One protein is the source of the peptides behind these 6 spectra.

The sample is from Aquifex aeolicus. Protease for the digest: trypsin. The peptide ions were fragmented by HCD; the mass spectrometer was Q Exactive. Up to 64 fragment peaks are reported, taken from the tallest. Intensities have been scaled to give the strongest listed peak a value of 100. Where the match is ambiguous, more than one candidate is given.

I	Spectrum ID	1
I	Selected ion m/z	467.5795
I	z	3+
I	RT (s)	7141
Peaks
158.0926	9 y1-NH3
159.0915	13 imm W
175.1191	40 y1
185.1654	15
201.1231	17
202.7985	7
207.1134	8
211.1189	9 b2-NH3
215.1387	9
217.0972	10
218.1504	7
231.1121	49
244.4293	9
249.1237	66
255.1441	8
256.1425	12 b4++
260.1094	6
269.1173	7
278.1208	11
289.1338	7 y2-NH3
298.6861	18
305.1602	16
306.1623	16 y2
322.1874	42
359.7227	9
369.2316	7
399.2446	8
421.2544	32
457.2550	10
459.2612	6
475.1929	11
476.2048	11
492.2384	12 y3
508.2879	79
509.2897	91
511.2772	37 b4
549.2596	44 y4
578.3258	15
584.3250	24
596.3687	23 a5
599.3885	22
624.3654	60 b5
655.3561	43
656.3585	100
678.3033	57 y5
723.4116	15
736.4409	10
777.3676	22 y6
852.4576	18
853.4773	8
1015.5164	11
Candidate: ARPWIVEGWMR (almost certain, 99%)

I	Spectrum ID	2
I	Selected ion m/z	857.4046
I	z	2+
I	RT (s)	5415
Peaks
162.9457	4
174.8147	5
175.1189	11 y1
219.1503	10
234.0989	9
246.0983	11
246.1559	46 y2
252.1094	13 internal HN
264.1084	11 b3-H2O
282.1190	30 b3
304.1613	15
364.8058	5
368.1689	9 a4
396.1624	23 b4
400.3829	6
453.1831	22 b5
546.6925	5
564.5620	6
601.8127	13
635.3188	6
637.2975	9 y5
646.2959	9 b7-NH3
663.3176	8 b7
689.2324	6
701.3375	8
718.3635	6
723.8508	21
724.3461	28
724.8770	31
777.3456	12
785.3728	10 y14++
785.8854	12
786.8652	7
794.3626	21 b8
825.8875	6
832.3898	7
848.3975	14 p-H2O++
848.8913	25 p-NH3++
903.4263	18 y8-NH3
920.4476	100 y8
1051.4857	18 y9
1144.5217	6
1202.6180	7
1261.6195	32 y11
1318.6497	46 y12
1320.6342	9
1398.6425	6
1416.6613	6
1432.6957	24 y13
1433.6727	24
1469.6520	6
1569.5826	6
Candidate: GSHNGPLMPVSFEDAR (almost certain, 99%)

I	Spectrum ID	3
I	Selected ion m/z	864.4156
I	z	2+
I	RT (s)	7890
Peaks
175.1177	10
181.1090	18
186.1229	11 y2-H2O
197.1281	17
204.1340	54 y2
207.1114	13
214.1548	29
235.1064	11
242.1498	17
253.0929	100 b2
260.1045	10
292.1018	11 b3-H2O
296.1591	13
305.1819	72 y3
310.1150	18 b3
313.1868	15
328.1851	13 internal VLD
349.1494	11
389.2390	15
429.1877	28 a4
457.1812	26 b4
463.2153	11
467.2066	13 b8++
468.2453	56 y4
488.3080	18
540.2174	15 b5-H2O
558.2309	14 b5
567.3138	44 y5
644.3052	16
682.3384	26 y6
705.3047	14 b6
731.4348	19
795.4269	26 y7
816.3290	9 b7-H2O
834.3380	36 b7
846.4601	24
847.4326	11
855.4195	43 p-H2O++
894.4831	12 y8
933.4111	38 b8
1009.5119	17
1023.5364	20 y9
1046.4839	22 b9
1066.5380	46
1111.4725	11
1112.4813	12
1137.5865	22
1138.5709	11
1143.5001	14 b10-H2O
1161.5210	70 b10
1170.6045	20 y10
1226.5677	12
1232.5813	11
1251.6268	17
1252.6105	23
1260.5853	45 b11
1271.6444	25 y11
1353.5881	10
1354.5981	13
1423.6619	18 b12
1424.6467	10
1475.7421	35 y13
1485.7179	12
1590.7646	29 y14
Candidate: HDGFTFEVLDVYTGK (almost certain, 99%)

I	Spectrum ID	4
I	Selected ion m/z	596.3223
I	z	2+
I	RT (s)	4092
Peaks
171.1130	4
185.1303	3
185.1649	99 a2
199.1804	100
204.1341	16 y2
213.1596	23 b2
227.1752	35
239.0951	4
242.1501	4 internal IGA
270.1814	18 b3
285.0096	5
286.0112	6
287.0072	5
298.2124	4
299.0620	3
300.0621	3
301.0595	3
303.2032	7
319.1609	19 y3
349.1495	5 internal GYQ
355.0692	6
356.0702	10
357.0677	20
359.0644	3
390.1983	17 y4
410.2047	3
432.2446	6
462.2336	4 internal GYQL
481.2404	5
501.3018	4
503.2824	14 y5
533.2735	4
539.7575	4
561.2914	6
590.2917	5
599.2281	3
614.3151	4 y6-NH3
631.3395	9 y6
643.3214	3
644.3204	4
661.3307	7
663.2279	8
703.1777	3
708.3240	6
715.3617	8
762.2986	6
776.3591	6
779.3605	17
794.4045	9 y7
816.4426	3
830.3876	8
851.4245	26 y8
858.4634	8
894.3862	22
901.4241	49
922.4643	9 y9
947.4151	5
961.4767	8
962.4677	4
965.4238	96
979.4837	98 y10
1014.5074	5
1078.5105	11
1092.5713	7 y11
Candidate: VIGAGYQLAN(+0.98)GK (almost certain, 99%)

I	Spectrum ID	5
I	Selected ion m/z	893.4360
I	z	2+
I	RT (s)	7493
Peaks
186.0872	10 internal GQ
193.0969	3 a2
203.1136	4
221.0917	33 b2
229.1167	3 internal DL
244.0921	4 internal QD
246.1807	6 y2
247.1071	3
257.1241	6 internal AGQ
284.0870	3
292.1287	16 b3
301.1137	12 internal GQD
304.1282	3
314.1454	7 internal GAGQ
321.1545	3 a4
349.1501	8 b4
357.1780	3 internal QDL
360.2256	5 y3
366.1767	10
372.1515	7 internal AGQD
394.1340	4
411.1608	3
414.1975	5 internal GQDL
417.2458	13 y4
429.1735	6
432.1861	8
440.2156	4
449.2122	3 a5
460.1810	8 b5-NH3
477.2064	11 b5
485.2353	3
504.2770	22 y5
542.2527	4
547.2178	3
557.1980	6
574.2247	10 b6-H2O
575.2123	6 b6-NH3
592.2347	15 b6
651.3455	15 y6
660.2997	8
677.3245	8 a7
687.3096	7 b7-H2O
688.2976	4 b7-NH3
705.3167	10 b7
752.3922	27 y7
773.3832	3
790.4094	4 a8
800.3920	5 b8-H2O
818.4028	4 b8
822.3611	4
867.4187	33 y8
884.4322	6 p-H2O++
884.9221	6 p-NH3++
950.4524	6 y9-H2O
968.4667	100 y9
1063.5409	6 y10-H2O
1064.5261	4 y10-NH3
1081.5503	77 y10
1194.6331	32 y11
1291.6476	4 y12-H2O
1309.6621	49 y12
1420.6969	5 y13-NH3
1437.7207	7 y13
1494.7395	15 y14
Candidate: YGAGQDLLTDTFSGNVK (almost certain, 99%)

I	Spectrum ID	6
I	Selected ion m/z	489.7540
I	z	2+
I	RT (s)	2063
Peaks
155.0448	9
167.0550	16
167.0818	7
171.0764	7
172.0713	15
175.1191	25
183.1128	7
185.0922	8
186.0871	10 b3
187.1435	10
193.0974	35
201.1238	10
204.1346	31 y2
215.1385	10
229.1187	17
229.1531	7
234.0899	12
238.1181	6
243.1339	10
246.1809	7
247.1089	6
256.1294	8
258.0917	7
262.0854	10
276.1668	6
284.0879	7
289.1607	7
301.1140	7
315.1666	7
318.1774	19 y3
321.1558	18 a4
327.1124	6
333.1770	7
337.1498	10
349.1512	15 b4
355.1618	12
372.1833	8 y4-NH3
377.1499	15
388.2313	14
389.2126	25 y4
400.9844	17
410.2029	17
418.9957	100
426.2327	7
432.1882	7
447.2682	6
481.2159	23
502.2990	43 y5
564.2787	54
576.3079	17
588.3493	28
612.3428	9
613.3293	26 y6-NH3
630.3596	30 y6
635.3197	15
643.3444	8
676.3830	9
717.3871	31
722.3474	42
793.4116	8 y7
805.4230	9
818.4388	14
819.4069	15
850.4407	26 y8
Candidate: GAGYQLANGK (almost certain, 99%)

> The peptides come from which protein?
Fructose-1,6-bisphosphate aldolase/phosphatase (fbp, O67659).

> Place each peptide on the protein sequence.
YGAGQDLLTDTFSGNVK (90-106), HDGFTFEVLDVYTGK (162-176), ARPWIVEGWMR (255-265), GSHNGPLMPVSFEDAR (266-281), VIGAGYQLANGK (291-302), GAGYQLANGK (293-302).

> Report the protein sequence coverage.
In residues: 71 of 381, or 19%.